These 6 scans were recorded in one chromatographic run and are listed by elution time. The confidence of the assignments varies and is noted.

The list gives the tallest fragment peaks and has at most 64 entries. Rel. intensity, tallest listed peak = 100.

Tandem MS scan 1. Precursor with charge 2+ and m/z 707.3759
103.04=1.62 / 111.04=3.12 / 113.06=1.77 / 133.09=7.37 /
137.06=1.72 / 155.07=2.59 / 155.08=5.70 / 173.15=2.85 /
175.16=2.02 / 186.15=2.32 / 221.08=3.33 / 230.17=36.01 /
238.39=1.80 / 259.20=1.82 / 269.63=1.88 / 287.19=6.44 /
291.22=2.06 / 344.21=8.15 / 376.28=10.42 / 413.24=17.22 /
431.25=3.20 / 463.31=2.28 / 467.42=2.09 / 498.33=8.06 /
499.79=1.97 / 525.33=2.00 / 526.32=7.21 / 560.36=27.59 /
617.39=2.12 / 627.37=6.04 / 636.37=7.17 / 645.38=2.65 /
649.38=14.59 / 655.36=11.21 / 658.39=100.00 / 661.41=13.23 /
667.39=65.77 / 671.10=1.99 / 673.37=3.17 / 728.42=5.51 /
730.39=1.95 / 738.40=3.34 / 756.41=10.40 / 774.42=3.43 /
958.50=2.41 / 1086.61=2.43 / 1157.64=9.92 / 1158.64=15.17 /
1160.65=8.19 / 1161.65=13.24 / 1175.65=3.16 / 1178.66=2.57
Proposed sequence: (tmt)-GGS(ph)LETPSK(tmt), 70% or (tmt)-GGSLET(ph)PSK(tmt), 30%
Explained peaks (best match): 376.28 y1, 463.31 y2, 560.36 y3, 661.41 y4, 287.19 b1, 344.21 b2, 413.24 b3-98, 526.32 b4-98, 655.36 b5-98, 756.41 b6-98, 259.20 a1, 658.39 parent-98^2, 230.17 whole tag

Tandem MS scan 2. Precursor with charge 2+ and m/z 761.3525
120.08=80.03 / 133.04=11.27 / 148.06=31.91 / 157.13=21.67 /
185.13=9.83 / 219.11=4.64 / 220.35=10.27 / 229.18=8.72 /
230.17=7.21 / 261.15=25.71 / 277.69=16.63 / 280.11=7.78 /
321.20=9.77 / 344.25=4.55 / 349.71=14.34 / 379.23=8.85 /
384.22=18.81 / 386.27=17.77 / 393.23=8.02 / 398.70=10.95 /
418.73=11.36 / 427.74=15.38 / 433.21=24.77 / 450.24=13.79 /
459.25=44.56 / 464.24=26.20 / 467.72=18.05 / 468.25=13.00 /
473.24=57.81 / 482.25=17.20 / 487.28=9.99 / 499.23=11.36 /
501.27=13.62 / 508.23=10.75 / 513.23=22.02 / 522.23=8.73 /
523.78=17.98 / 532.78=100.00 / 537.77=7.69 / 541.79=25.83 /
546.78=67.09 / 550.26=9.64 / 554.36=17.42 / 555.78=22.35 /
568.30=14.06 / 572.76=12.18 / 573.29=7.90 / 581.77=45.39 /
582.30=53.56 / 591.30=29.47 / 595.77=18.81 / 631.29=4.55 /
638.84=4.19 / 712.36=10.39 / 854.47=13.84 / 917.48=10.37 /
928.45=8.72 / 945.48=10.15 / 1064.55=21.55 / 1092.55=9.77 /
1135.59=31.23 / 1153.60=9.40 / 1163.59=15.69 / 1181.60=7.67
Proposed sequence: (tmt)-RVS(ph)SGSC(cam)FALE, 95%
Molecular formula: C58[13C]4H102N16[15N]O23PS; Mass error: +0.5 ppm
Explained peaks: 148.06 y1, 261.15 y2, 386.27 b1, 398.70 b5^2, 522.23 b7^2, 595.77 b8^2, 631.29 b9^2, 554.36 b3-98, 349.71 b5-98^2, 393.23 b6-98^2, 433.21 b6-18^2, 945.48 b7-98, 473.24 b7-98^2, 513.23 b7-18^2, 1092.55 b8-98, 546.78 b8-98^2, 1163.59 b9-98, 582.30 b9-98^2, 638.84 b10-98^2, 712.36 parent-98^2, 157.13 internal AL-28, 185.13 internal AL, 219.11 internal FA, 120.08 imm(F), 133.04 imm(C(cam)), 230.17 whole tag

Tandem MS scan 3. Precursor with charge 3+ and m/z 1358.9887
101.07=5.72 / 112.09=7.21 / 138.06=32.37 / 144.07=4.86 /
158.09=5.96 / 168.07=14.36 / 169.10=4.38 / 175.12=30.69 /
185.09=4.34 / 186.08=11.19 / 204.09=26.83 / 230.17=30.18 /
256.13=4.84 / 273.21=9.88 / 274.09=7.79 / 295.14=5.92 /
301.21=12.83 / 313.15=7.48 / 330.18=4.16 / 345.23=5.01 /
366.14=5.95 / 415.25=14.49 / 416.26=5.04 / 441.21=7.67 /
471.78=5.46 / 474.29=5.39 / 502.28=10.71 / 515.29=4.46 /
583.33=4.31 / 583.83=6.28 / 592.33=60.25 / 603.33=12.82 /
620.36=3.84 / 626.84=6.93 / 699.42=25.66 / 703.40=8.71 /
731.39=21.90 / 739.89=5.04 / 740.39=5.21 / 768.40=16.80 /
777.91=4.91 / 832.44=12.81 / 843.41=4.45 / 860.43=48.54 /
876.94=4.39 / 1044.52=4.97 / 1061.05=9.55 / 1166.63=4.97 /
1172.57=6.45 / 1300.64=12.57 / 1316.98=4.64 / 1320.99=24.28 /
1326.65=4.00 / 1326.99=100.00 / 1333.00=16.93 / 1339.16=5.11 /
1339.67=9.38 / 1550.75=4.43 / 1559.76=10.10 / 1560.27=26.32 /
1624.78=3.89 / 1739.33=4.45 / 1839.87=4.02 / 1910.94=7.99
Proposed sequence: (tmt)-ANSTQEPSQQPASSGASPLSASEGPES(ph)PGSSRPSVAGLR, 98%
Molecular formula: C161[13C]4H270N50[15N]O67P; Mass error: +7.7 ppm
Explained peaks: 175.12 y1, 345.23 y3, 416.26 y4, 699.42 y7, 471.78 y9^2, 515.29 y10^2, 592.33 y12^2, 301.21 b1, 415.25 b2, 502.28 b3, 603.33 b4, 731.39 b5, 860.43 b6, 1044.52 b8, 1172.57 b9, 1300.64 b10, 158.09 y1-17, 1166.63 y12-17, 583.33 y12-18^2, 626.84 y13-98^2, 739.89 y15-98^2, 768.40 y16-98^2, 1339.16 y29-98^2, 843.41 b6-17, 1624.78 b14-18, 1839.87 b17-18, 273.21 a1, 474.29 a3, 703.40 a5, 832.44 a6, 169.10 internal PA, 185.09 internal PS, 256.13 internal PAS, 295.14 internal PSQ-18, 313.15 internal PSQ, 441.21 internal PSQQ, 101.07 imm(Q), 112.09 imm(R-17), 230.17 whole tag, 740.39 y15-98^2 isotope, 1339.67 y29-98^2 isotope

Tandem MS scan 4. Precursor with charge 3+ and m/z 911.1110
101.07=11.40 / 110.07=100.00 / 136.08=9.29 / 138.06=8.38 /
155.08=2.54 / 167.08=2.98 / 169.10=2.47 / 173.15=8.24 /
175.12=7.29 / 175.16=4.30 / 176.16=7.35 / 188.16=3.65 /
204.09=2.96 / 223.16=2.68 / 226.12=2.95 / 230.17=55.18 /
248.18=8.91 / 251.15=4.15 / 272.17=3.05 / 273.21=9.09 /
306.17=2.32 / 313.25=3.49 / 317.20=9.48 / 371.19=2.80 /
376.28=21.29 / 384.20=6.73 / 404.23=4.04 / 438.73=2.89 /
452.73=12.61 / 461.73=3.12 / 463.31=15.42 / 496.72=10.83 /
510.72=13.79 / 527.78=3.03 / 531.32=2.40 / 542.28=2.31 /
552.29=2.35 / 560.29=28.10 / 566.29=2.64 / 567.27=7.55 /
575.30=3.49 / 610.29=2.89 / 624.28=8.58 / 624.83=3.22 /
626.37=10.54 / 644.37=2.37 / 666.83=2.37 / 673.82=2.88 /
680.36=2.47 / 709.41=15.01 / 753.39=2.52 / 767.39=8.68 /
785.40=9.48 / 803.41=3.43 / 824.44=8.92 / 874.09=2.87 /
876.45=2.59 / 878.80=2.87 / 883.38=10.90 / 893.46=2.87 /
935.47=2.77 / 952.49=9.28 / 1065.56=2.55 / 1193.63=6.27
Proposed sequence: (tmt)-SSSS(ph)PQHLNVQQLQDM(ox)YSK(tmt), 75% or (tmt)-SSS(ph)SPQHLNVQQLQDM(ox)YSK(tmt), 20%
Explained peaks (best match): 376.28 y1, 463.31 y2, 626.37 y3, 317.20 b1, 404.23 b2, 883.38 b6, 510.72 b7^2, 567.27 b8^2, 624.28 b9^2, 673.82 b10^2, 223.16 y2-18^2, 709.41 y4-64, 824.44 y5-64, 952.49 y6-64, 1193.63 y8-64, 560.29 b4-98, 785.40 b6-98, 461.73 b7-98^2, 575.30 b9-98^2, 624.83 b10-98^2, 226.12 internal PQ, 251.15 internal HL, 101.07 imm(Q), 110.07 imm(H), 136.08 imm(Y), 230.17 whole tag

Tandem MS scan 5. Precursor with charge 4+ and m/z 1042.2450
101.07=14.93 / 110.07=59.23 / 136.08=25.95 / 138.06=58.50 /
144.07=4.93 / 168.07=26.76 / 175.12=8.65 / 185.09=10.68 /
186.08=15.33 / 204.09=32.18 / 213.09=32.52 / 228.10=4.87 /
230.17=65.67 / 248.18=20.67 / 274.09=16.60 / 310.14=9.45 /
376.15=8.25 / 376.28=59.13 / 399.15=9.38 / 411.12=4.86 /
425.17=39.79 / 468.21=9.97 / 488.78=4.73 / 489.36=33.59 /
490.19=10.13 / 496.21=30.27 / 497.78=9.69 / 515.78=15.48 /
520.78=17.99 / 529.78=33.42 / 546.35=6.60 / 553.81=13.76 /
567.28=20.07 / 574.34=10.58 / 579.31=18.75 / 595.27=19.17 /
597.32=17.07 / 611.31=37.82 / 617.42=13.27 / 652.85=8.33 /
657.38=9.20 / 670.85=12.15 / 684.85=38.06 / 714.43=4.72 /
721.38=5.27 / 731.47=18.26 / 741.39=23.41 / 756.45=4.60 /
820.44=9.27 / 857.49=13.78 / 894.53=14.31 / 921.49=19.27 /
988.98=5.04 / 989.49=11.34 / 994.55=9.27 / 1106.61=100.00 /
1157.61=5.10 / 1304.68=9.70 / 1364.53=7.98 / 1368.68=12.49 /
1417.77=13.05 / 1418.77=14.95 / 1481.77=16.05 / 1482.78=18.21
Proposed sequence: (tmt)-GTSVM(ox)VTHYFLPPDDAVQS(ph)DDDSGTVPDYNQLK(tmt), 35% or (tmt)-GTSVM(ox)VTHYFLPPDDAVQSDDDS(ph)GTVPDYNQLK(tmt), 35% or (tmt)-GTSVM(ox)VTHYFLPPDDAVQSDDDSGT(ph)VPDYNQLK(tmt), 20%
Explained peaks (best match): 376.28 y1, 489.36 y2, 617.42 y3, 731.47 y4, 894.53 y5, 1106.61 y7, 553.81 y7^2, 574.34 b4, 721.38 b5, 820.44 b6, 921.49 b7, 529.78 b8^2, 611.31 b9^2, 1368.68 b10, 684.85 b10^2, 1481.77 b11, 741.39 b11^2, 988.98 b16^2, 714.43 y4-17, 657.38 b5-64, 756.45 b6-64, 857.49 b7-64, 994.55 b8-64, 520.78 b8-18^2, 1304.68 b10-64, 1417.77 b11-64, 546.35 a4, 185.09 internal PD-28, 213.09 internal PD, 310.14 internal PPD, 376.15 internal PDY, 399.15 internal PDDA, 425.17 internal PPDD, 490.19 internal PDYN, 496.21 internal PPDDA, 595.27 internal PPDDAV, 101.07 imm(Q), 110.07 imm(H), 136.08 imm(Y), 230.17 whole tag, 989.49 b16^2 isotope, 1418.77 b11-64 isotope

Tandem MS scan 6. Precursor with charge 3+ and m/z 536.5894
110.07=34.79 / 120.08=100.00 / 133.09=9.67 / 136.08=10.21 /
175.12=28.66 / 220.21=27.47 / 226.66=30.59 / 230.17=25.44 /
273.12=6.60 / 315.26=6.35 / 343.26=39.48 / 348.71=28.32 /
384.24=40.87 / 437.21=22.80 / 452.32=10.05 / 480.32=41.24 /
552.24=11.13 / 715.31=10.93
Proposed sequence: (tmt)-LHFS(ph)VYDFDR, 99%
Molecular formula: C69[13C]4H104N16[15N]O22P; Mass error: +5.0 ppm
Explained peaks: 175.12 y1, 437.21 y3, 552.24 y4, 715.31 y5, 343.26 b1, 480.32 b2, 273.12 y2-17, 348.71 b4-98^2, 315.26 a1, 452.32 a2, 110.07 imm(H), 120.08 imm(F), 136.08 imm(Y), 230.17 whole tag

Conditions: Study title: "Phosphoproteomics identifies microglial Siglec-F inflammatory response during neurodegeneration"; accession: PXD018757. In terms of species, the sample is from Mus musculus. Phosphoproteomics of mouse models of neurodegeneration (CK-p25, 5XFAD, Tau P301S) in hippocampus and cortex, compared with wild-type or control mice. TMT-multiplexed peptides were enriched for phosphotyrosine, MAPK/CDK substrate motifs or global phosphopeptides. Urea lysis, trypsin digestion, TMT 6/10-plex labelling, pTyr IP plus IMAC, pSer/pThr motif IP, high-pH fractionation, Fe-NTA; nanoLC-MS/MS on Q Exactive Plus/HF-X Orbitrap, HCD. Proteins were cut into peptides with trypsin. Method used for fragmentation: HCD.